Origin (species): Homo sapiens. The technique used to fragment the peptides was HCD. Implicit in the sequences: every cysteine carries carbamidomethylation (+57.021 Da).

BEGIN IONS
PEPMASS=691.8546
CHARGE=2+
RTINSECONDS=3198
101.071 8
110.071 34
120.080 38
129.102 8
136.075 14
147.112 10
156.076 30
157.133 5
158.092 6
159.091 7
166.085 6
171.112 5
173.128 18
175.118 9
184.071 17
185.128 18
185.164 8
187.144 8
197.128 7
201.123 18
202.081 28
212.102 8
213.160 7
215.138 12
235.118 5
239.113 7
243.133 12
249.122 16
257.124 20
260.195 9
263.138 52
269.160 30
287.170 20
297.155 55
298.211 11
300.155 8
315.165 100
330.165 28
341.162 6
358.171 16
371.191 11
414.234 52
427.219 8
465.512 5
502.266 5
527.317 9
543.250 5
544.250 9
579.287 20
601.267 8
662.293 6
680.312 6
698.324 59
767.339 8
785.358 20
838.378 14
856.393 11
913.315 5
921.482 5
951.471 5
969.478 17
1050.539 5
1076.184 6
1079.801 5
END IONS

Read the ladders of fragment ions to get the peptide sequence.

For the precursor at m/z 691.8546 in charge state 2+, the neutral mass is 1381.695 Da.

Reading the y ions from the C-terminus, with water plus a proton (19.018) as the start:
y1 156.076: +137.058 = H
y2 257.124: +101.048 = T
y3 358.171: +101.047 = T
y4 544.250: +186.079 = W
y5 601.267: +57.017 = G
y6 698.324: +97.057 = P
y7 785.358: +87.034 = S
y8 856.393: +71.035 = A
y9 969.478: +113.085 = L/I
The whole peptide (MH+) lies 413.22 above the last y ion, matching an unassigned stretch

Take a proton (1.007) as the start and read the b series from the N-terminus:
b2 202.081: +201.074 = perhaps N + S (order unknown)
b3 315.165: +113.084 = L/I
b4 414.234: +99.069 = V
b5 527.317: +113.083 = L/I

From these steps alone: [201.074 Da]LVLASPGWTTH. L is written for L/I.

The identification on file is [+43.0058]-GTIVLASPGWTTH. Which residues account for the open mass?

The gap of 201.074 is [+43.0058]-GT, calculated 201.075.
Total: 1381.699 Da calculated, 1381.695 Da from the precursor.

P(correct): 99%
Labelled peaks:
315.165  b3
698.324  y6
297.155  b3-H2O
414.234  b4
110.071  imm. H
156.076  y1
202.081  b2
287.170  a3
257.124  y2
785.358  y7
185.128  int(LA)
184.071  b2-H2O
969.478  y9
358.171  y3
838.378  y8-H2O
215.138  int(TI)
856.393  y8
527.317  b5
544.250  y4
601.267  y5
767.339  y7-H2O
185.164  int(IV-CO)
187.144  int(TI-CO)
159.091  imm. W
197.128  int(TI-H2O)
213.160  int(IV)
239.113  y2-H2O
341.162  int(PGW)
680.312  y6-H2O
1050.539  y10-H2O
543.250  int(PGWTT)
951.471  y9-H2O
157.133  int(LA-CO)